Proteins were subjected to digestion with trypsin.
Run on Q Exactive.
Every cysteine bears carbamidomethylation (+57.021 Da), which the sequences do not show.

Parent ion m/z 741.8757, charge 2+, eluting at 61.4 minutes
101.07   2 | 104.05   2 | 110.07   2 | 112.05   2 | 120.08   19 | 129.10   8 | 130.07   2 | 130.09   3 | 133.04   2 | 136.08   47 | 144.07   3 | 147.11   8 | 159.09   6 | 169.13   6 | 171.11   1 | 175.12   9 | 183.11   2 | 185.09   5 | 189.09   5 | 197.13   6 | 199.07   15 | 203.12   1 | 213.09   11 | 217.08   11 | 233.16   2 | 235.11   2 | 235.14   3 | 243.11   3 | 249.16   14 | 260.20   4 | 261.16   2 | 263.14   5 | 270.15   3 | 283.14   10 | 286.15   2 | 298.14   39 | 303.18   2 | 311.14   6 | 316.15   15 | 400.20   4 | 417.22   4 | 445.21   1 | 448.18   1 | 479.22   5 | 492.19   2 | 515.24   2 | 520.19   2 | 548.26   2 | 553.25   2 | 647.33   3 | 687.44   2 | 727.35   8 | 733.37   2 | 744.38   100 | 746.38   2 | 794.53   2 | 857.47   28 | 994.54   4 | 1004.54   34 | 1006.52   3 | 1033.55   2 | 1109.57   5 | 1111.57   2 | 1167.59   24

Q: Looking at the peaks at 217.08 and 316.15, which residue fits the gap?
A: Spacing 99.07 -> valine (V), residue mass 99.07.

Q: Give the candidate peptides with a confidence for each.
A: DTVYFLPVMNQR - 99%

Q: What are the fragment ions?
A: 744.38 = y6, 136.08 = Imm-Y, 298.14 = b3-18, 1004.54 = y8, 857.47 = y7, 1167.59 = y9, 120.08 = Imm-F, 199.07 = b2-18, 316.15 = b3, 217.08 = b2, 283.14 = int(YF-28), 175.12 = y1, 727.35 = y6-17, 197.13 = int(PV), 169.13 = int(PV-28), 311.14 = int(YF), 189.09 = a2, 263.14 = int(VY), 479.22 = b4, 417.22 = y3, 400.20 = y3-17, 647.33 = y5, 243.11 = int(NQ), 235.14 = int(VY-28), 548.26 = y4, 233.16 = int(FL-28), 104.05 = Imm-M, 261.16 = int(FL), 303.18 = y2, 286.15 = y2-17, 733.37 = prec-17(2+), 101.07 = Imm-Q

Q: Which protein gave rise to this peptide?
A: Outer membrane protein beta-barrel domain-containing protein (TPE_2783, S5ZXK8, Treponema pedis), residues 223 to 234.

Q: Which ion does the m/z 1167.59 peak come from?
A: m/z 1167.59 = y9; the last 9 residues (YFLPVMNQR), charge 1+.

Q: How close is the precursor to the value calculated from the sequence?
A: From the calculated m/z, 741.8741, an error of +2.1 ppm follows.